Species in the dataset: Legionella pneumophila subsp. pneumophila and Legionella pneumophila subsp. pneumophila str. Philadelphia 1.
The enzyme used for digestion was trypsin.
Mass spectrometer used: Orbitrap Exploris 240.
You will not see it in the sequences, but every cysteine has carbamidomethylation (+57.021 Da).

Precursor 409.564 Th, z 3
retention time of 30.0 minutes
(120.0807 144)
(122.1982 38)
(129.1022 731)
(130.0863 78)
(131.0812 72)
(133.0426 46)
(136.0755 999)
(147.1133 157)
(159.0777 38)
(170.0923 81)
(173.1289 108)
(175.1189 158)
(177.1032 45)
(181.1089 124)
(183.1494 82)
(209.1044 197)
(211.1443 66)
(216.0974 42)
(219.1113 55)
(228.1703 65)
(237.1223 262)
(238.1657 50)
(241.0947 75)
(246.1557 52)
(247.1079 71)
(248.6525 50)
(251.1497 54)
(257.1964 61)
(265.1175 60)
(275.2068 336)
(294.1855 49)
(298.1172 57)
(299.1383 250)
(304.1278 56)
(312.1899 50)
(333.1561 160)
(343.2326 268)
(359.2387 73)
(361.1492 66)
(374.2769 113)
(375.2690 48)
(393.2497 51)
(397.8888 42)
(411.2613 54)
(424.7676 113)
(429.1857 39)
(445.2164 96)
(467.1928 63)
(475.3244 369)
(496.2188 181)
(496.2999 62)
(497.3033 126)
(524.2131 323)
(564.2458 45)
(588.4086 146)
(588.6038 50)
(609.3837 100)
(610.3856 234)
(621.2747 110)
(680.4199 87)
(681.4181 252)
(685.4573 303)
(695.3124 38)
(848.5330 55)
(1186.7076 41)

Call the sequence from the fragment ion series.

Precursor m/z 409.564, charge 3+, neutral mass 1225.670 Da.

y ladder (C-terminus first), start = water + proton (19.018):
y1 147.1133: +128.0955 = K
y2 275.2068: +128.0935 = K
y3 374.2769: +99.0701 = V
y4 475.3244: +101.0475 = T
y5 588.4086: +113.0842 = L/I
y6 685.4573: +97.0487 = P
y7 848.5330: +163.0757 = Y
The gap from the last y ion to the whole peptide (MH+) is 378.14, which corresponds to a gap that this step does not resolve

Putting the steps together: {378.14}YPLTVKK. This is not a full sequence. Mass does not tell L from I, so L stands for either.

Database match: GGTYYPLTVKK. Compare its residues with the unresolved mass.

GGTY accounts for the 378.14 gap (calc. 378.154).
The peptide's calculated mass is 1225.671 Da.

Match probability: 0.99
What each peak is: 136.0755 (immonium Y) | 129.1022 (y1-H2O) | 475.3244 (y4) | 275.2068 (y2) | 524.2131 (b5-H2O) | 685.4573 (y6) | 343.2326 (y6²⁺) | 237.1223 (internal-TY-CO) | 147.1133 (y1) | 588.4086 (y5) | 424.7676 (y7²⁺) | 374.2769 (y3) | 621.2747 (b6-H2O) | 183.1494 (internal-PL-CO) | 130.0863 (y1-NH3) | 131.0812 (internal-GT-CO) | 247.1079 (internal-TY-H2O) | 211.1443 (internal-PL) | 361.1492 (b4-H2O) | 228.1703 (internal-VK) | 257.1964 (y2-H2O) | 265.1175 (internal-TY) | 848.5330 (y7) | 411.2613 (internal-PLTV) | 312.1899 (internal-PLT) | 238.1657 (y4²⁺) | 216.0974 (b3) | 159.0777 (internal-GT)